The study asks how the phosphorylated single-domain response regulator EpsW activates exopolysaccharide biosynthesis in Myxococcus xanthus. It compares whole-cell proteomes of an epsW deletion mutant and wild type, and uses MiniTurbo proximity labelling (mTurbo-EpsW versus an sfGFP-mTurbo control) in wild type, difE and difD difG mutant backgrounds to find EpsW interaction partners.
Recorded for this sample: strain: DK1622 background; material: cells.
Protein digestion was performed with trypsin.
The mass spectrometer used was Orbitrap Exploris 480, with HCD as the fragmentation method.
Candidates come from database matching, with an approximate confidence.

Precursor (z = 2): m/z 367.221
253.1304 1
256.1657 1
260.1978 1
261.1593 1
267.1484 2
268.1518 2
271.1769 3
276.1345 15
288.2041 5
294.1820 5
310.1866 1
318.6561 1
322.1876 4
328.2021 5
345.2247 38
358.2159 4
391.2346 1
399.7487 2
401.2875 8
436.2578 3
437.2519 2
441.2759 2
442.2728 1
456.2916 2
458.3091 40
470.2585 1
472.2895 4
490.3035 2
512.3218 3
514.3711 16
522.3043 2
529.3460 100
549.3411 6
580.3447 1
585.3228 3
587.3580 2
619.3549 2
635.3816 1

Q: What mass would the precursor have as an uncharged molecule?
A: It comes to 732.427 Da, via (m/z − 1.00728) × 2.

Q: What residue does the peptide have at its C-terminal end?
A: Residue: arginine (R).

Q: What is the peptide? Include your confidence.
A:
- GFALGLR - 0.99

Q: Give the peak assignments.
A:
529.3460  y5
458.3091  y4
345.2247  y3
276.1345  b3
328.2021  y3-NH3
288.2041  y2
358.2159  precursor-H2O 2+
271.1769  y2-NH3
512.3218  y5-NH3

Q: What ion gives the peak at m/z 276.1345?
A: m/z 276.1345 is b3: the first 3 residues (GFA), charge 1+.

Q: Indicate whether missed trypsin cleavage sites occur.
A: No, none.

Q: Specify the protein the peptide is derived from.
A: Outer membrane protein beta-barrel domain-containing protein (MXAN_7317, Q1CVZ3), residues 35 to 41.

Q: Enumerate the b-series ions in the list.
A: b3.